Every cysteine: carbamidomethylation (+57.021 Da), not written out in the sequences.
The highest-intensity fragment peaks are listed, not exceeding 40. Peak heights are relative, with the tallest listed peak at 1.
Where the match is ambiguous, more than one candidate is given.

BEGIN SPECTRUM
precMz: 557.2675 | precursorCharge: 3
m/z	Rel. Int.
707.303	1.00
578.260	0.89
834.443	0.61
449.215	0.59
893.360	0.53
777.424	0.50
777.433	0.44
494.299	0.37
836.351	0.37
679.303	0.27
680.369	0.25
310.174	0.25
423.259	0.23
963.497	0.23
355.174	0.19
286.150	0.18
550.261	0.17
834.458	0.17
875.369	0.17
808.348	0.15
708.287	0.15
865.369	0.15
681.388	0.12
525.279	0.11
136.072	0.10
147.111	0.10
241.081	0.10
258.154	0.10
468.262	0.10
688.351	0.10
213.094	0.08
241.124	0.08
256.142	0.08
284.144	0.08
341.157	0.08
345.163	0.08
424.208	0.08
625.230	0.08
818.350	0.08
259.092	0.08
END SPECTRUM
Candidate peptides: {"REYEEEGPWAIYK": "99%"}
PTMs: none
Elemental formula: C77H108N18O24
Mass error: +1.4 ppm
Bonds covered: 11 of 12
What each peak is:
707.30 → b5
578.26 → b4
834.44 → y7
449.22 → b3
893.36 → b7
777.43 → y6
494.30 → y4
836.35 → b6
679.30 → a5
680.37 → y5
310.17 → y2
423.26 → y3
963.50 → y8
355.17 → int. PWA
286.15 → b2
550.26 → a4
875.37 → b7-H2O
808.35 → a6
865.37 → a7
147.11 → y1
241.08 → int. EE-H2O
258.15 → a2
468.26 → int. PWAI
259.09 → int. EE

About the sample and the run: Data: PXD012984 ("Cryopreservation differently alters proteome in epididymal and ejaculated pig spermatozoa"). The sample originates from Sus scrofa domesticus. The study compares the proteome of fresh and frozen-thawed boar spermatozoa taken from the cauda epididymis and from the ejaculate of the same boars, which differ in how well they survive freezing. Four sperm sources (fresh and frozen-thawed, epididymal and ejaculated) were quantified by SWATH with three technical replicates each. Sample conditions: material: spermatozoa. Proteins were subjected to digestion with trypsin. The instrument used was TripleTOF 5600.